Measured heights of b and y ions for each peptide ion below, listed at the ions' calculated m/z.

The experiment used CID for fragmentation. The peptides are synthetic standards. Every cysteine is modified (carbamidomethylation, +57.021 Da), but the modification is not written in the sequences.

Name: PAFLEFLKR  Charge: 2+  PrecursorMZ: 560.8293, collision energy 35
169.097	15	b2
175.119	16	y1
282.187	2	y4^2
303.214	14	y2
316.166	46	b3
346.708	4	y5^2
403.250	6	y6^2
416.298	13	y3
429.250	28	b4
476.784	100	y7^2
512.303	47	y8^2
563.366	2	y4
692.409	88	y5
705.361	14	b6
805.493	64	y6
818.445	14	b7
946.540	12	b8
952.561	77	y7
1023.599	18	y8

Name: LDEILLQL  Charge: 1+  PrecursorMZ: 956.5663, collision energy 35
358.161	8	b3
373.245	3	y3
471.245	15	b4
486.329	6	y4
584.329	46	b5
599.413	5	y5
697.413	82	b6
728.455	2	y6
825.472	100	b7
843.482	9	y7

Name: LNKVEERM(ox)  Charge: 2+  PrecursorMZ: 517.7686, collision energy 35
166.053	26	y1
228.134	11	b2
322.154	14	y2
340.158	3	y5^2
356.229	39	b3
357.195	9	b6^2
404.205	80	y6^2
435.246	32	b7^2
451.197	37	y3
455.298	41	b4
461.227	45	y7^2
580.240	95	y4
584.340	16	b5
679.308	100	y5
713.383	6	b6
807.403	25	y6
869.484	12	b7
921.446	1	y7

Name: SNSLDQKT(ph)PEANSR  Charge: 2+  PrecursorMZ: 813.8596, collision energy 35
262.151	2	y2
289.114	1	b3
376.194	6	y3
402.198	1	b4
447.231	16	y4
517.225	11	b5
555.751	3	y9^2
576.274	3	y5
613.264	7	y10^2
626.266	1	b11^2
645.284	7	b6
669.806	5	y11^2
673.326	100	y6
713.322	10	y12^2
726.804	2	b13^2
770.344	2	y13^2
773.379	32	b7
854.340	7	y7
954.393	5	b8
982.435	7	y8
1110.494	6	y9
1180.488	5	b10
1225.521	4	y10
1251.525	2	b11
1365.568	2	b12

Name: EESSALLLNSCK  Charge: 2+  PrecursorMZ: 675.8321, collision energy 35
259.092	5	b2
307.143	6	y2
346.124	5	b3
367.697	1	y6^2
394.175	23	y3
424.239	2	y7^2
433.157	3	b4
459.758	5	y8^2
503.273	5	y9^2
504.194	9	b5
508.218	87	y4
546.790	6	y10^2
611.311	21	y11^2
617.278	17	b6
621.302	100	y5
730.362	17	b7
734.387	87	y6
843.446	21	b8
847.471	51	y7
918.508	14	y8
957.489	6	b9
1005.540	8	y9
1044.521	3	b10
1092.572	21	y10
1204.551	5	b11
1221.614	1	y11

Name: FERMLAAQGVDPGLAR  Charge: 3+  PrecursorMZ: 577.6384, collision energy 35
217.113	1	b3^2
246.156	3	y2
257.161	18	y5^2
277.118	2	b2
314.674	8	y6^2
359.240	2	y3
364.208	3	y7^2
374.694	2	b6^2
392.719	6	y8^2
410.213	8	b7^2
416.262	7	y4
433.219	2	b3
456.749	20	y9^2
474.242	45	b8^2
492.267	12	y10^2
502.753	28	b9^2
513.314	94	y5
527.786	7	y11^2
552.287	76	b10^2
564.260	2	b4
609.800	47	b11^2
628.341	100	y6
649.848	1	y13^2
658.327	2	b12^2
677.344	11	b5
686.838	2	b13^2
727.410	24	y7
743.380	8	b14^2
748.381	18	b6
778.898	3	b15^2
784.431	74	y8
819.418	25	b7
912.490	4	y9
947.477	12	b8
1004.498	9	b9
1103.567	2	b10
1218.594	4	b11

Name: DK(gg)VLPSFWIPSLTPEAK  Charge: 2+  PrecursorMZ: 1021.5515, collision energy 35
358.172	4	b2
421.735	1	y8^2
444.245	14	y4
457.241	11	b3
545.293	7	y5
570.325	40	b4
571.316	10	y10^2
658.377	1	y6
667.377	2	b5
736.893	2	y13^2
745.409	2	y7
754.409	2	b6
793.435	2	y14^2
842.462	74	y8
842.969	29	y15^2
901.478	10	b7
955.546	16	y9
964.038	8	y16^2
1087.557	10	b8
1141.625	16	y10
1200.641	41	b9
1288.694	5	y11
1297.694	1	b10
1375.726	3	y12
1472.778	100	y13
1497.810	5	b12
1585.862	19	y14
1598.858	10	b13
1684.931	5	y15

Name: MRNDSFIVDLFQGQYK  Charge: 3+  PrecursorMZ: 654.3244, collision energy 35
201.600	2	b3^2
288.149	3	b2
310.176	17	y2
312.161	2	y5^2
376.163	3	b6^2
385.695	20	y6^2
402.192	1	b3
432.705	13	b7^2
438.235	9	y3
442.237	11	y7^2
482.239	17	b8^2
495.256	74	y4
499.751	13	y8^2
517.219	8	b4
539.753	65	b9^2
549.285	16	y9^2
596.295	66	b10^2
604.251	13	b5
605.827	14	y10^2
623.315	52	y5
669.829	12	b11^2
679.361	3	y11^2
733.858	82	b12^2
751.319	16	b6
762.369	12	b13^2
770.383	71	y6
780.391	4	y13^2
826.398	100	b14^2
837.412	4	y14^2
864.403	23	b7
883.467	15	y7
907.930	18	b15^2
915.463	4	y15^2
963.472	10	b8
998.494	21	y8
1078.499	15	b9
1097.563	6	y9
1191.583	5	b10
1338.651	1	b11

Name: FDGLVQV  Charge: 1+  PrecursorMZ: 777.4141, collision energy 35
246.145	10	y2
263.103	3	b2
320.124	9	b3
345.213	17	y3
433.208	23	b4
458.297	1	y4
515.319	6	y5
532.277	99	b5
660.335	100	b6

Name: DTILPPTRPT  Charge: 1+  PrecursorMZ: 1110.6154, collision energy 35
668.373	13	y6
781.457	3	y7
894.504	14	b8
991.557	6	b9
995.588	100	y9

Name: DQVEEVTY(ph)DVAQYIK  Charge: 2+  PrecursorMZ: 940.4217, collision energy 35
343.161	11	b3
423.260	27	y3
472.204	11	b4
540.244	6	y8^2
551.319	38	y4
601.246	24	b5
622.356	50	y5
640.302	7	y10^2
700.315	50	b6
704.823	8	y11^2
721.424	16	y6
769.345	4	y12^2
801.362	30	b7
818.879	27	y13^2
836.451	48	y7
882.908	15	y14^2
1044.392	11	b8
1079.481	46	y8
1159.419	11	b9
1180.529	100	y9
1258.488	37	b10
1279.597	46	y10
1329.525	46	b11
1408.640	23	y11
1457.583	35	b12
1537.682	20	y12
1620.646	14	b13
1636.751	6	y13
1733.731	29	b14

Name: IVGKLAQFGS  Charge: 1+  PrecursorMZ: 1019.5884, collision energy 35
398.276	7	b4
509.235	2	y5
511.360	15	b5
582.397	27	b6
622.320	4	y6
710.456	48	b7
750.414	6	y7
807.436	44	y8
857.524	100	b8
906.504	3	y9
914.546	53	b9

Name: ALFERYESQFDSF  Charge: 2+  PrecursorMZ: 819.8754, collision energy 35
253.118	6	y2
332.197	3	b3
368.145	4	y3
461.239	3	b4
498.743	3	b8^2
515.214	15	y4
562.772	8	b9^2
617.341	10	b5
636.306	11	b10^2
643.272	7	y5
654.281	1	y10^2
693.820	37	b11^2
727.815	25	y11^2
730.304	29	y6
737.336	100	b12^2
780.404	10	b6
859.347	3	y7
909.446	73	b7
996.479	20	b8
1022.410	6	y8
1124.537	71	b9
1178.511	3	y9
1271.605	34	b10
1307.554	2	y10
1386.632	20	b11
1454.622	1	y11
1473.664	1	b12